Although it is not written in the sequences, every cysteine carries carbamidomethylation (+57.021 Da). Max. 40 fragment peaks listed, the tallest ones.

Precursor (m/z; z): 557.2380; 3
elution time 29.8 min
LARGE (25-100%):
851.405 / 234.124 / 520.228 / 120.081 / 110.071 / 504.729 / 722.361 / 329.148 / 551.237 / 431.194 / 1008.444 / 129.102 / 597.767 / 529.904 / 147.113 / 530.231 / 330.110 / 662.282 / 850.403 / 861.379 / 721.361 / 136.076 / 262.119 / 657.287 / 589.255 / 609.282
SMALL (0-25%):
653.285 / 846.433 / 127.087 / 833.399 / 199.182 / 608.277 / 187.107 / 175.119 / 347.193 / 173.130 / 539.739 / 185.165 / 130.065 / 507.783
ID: QAM[Oxidation]EWFGFHGGACR
Est. probability: 99%
Other possibilities: none found
Modifications: oxidation on M3
Molecular formula: C73H100N22O20S2
Cleavages seen: 7 of 13
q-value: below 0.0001
Residues the ladder does not order: Q1-M3, G7-F8, G10-C13
Peaks accounted for:
110.071: Imm-H
120.081: Imm-F
175.119: y1
329.148: y6++
330.110: b3-NH3
431.194: y8++
504.729: y9++
520.228: y5
551.237: p-H2O+++
589.255: y10-NH3++
597.767: y10++
653.285: y11-H2O++
657.287: y6
662.282: y11++
861.379: y8
1008.444: y9

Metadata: Sample from Scophthalmus maximus. Protein cleavage by trypsin. Setup: Q Exactive HF, HCD.